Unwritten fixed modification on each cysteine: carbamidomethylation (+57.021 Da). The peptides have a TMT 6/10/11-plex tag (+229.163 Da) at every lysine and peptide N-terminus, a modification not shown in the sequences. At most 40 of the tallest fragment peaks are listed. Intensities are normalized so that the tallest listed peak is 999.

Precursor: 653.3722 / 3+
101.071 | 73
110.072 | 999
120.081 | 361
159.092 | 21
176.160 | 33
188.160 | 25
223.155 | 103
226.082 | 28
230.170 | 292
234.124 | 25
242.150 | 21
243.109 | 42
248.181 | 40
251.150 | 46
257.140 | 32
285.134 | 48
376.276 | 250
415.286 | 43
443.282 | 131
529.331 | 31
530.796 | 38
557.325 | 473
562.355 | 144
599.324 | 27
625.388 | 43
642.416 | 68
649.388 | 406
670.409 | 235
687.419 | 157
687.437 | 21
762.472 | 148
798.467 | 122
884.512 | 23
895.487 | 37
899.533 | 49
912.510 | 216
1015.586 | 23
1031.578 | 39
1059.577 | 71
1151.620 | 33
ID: NVNIQNFHISWK (confidence 0.99)
PTMs: only the fixed ones
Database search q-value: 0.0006
Protein: Alpha-actinin-1 (ACTN1, P12814)
Observed mass: 1957.095 Da
Order not shown by the fragments: N1-V2
Assigned peaks: Imm-H 110.072, b3 557.325, y3 649.388, Imm-F 120.081, whole tag 230.170, y1 376.276, b4 670.409, b6 912.510, y4 762.472, y2 562.355, b2 443.282, b5 798.467, int. HI-CO 223.155, Imm-Q 101.071, b7 1059.577, a4 642.416, y5 899.533, int. FH 285.134, int. HI 251.150, a2 415.286, int. QN 243.109, a7 1031.578, b6-NH3 895.487, int. FH-CO 257.140, a3 529.331, a6 884.512, int. IQ 242.150, Imm-W 159.092

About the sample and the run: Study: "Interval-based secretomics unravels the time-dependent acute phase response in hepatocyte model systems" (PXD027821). Taxonomy: Homo sapiens. Sample details: material: secretome (cell culture supernatant). The enzyme used for digestion was trypsin. For these measurements the instrument was Q Exactive.